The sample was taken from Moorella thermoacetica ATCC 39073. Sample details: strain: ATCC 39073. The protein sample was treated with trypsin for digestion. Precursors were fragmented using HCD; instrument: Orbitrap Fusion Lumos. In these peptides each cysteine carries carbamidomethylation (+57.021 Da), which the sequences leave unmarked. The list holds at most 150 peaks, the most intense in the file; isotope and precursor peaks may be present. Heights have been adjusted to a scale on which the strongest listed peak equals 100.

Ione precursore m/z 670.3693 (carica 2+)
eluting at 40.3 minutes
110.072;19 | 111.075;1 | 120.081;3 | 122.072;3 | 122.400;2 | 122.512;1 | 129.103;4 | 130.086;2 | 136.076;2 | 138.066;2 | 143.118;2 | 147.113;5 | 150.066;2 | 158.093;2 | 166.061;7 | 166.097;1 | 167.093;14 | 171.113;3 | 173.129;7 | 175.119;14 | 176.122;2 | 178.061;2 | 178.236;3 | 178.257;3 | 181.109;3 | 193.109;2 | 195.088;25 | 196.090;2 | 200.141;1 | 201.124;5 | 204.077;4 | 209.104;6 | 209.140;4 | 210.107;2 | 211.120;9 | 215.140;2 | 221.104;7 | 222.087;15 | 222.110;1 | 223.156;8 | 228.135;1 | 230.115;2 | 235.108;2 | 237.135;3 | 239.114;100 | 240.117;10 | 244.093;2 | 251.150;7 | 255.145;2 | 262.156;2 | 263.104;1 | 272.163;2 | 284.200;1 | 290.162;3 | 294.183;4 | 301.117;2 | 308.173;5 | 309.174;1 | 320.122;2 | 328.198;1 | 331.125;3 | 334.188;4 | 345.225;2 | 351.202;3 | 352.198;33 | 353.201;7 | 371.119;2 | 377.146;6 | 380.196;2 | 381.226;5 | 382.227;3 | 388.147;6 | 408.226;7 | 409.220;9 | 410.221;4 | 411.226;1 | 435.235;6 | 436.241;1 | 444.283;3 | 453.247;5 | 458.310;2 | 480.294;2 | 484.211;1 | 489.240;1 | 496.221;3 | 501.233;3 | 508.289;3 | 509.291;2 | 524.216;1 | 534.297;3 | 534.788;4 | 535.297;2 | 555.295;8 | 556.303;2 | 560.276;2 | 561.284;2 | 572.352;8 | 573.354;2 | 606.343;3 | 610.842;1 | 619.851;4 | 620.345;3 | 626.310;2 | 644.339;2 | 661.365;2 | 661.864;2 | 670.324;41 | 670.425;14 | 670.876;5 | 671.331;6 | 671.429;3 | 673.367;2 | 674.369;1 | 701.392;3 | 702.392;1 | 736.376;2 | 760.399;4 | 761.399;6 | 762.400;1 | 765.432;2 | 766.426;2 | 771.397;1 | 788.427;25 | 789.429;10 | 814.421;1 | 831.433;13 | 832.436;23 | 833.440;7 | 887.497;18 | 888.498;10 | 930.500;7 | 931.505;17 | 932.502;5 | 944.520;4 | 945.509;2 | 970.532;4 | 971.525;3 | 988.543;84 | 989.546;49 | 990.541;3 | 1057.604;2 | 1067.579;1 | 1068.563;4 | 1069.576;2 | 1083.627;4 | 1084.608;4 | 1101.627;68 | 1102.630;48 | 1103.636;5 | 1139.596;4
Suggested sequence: THITVSENLGLR (prob. 0.99)
Mods: none
Elemental formula: C57H98N18O19
Theoretical neutral mass: 1338.7256 Da
Precursor error: -1.1 ppm
Matched intensity: 59%
Bonds covered: 10 of 11
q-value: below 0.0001
Neutral mass: 1338.724 Da
Residues whose order the peaks leave open: G10-L11
Peak annotations: 110.072 -> imm H, 111.075 -> imm H isotope, 143.118 -> LG-CO internal, 158.093 -> y1-NH3, 171.113 -> LG internal, 173.129 -> TV-CO internal, 175.119 -> y1, 176.122 -> y1 isotope, 200.141 -> NL-CO internal, 201.124 -> TV internal, 211.120 -> a2, 215.140 -> IT internal, 221.104 -> b2-H2O, 223.156 -> HI-CO internal, 228.135 -> NL internal, 239.114 -> b2, 240.117 -> b2 isotope, 244.093 -> EN internal, 251.150 -> HI internal, 284.200 -> LGL internal, 328.198 -> y3-NH3, 331.125 -> SEN internal, 334.188 -> b3-H2O, 345.225 -> y3, 351.202 -> y6++, 352.198 -> b3, 353.201 -> b3 isotope, 435.235 -> b4-H2O, 436.241 -> b4-H2O isotope, 453.247 -> b4, 458.310 -> y4, 572.352 -> y5, 573.354 -> y5 isotope, 610.842 -> y11-H2O++, 619.851 -> y11++, 661.365 -> p-H2O++, 661.864 -> p-NH3++, 701.392 -> y6, 702.392 -> y6 isotope, 771.397 -> y7-NH3, 788.427 -> y7, 789.429 -> y7 isotope, 887.497 -> y8, 888.498 -> y8 isotope, 970.532 -> y9-H2O, 988.543 -> y9, 989.546 -> y9 isotope, 990.541 -> y9 2nd isotope, 1084.608 -> y10-NH3, 1101.627 -> y10, 1102.630 -> y10 isotope, 1103.636 -> y10 2nd isotope